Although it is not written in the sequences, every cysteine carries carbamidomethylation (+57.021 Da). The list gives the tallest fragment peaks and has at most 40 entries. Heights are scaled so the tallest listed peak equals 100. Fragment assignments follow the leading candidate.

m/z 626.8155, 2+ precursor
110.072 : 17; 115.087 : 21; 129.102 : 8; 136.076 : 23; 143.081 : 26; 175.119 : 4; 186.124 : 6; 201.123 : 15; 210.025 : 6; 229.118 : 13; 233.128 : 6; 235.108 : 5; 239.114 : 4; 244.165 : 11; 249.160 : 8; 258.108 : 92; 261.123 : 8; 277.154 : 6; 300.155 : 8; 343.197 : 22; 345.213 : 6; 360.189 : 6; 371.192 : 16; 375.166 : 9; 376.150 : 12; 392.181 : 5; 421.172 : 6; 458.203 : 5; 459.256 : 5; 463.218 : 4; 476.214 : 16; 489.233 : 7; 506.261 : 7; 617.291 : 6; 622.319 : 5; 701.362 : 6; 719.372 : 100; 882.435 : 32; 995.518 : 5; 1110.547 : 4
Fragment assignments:
y2: 244.165
y3: 345.213
y4: 459.256
y5: 622.319
y6: 719.372
y6^2: 360.189
y7: 882.435
y8: 995.518
y9: 1110.547
b2: 143.081
b3: 258.108
b4: 371.192
y1-18: 129.102
y6-18: 701.362
a2: 115.087
a4: 343.197
int. DL-28: 201.123
int. DL: 229.118
int. YP-28: 233.128
int. LY-28: 249.160
int. YP: 261.123
int. LY: 277.154
int. ADL: 300.155
int. PYN: 375.166
int. DLY: 392.181
int. ADLY: 463.218
int. PYNT: 476.214
int. DLYP: 489.233
imm. Y: 136.076
Match: AADLYPYNTPK
Estimated probability: 99%
Close rivals: n/a
Modified residues: none; Molecular formula: C58H85N13O18; Monoisotopic mass: 1251.6136 Da; Error: +2.3 ppm; Explained intensity: 87%; Backbone bonds with an ion: 8 of 10; From protein: Asparagine synthetase [glutamine-hydrolyzing] (PLOB_00033941, A0ABN8P4I4); Location: 982-992; Organism: Porites lobata; Neutral mass: 1251.616 Da

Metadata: The sample originates from Porites lobata. Conditions of this sample: material: coral fragment; extract: host S9 post-mitochondrial protein fraction, tryptic digest. The protease used was trypsin. Spectra were acquired by HCD fragmentation; the instrument was Q Exactive.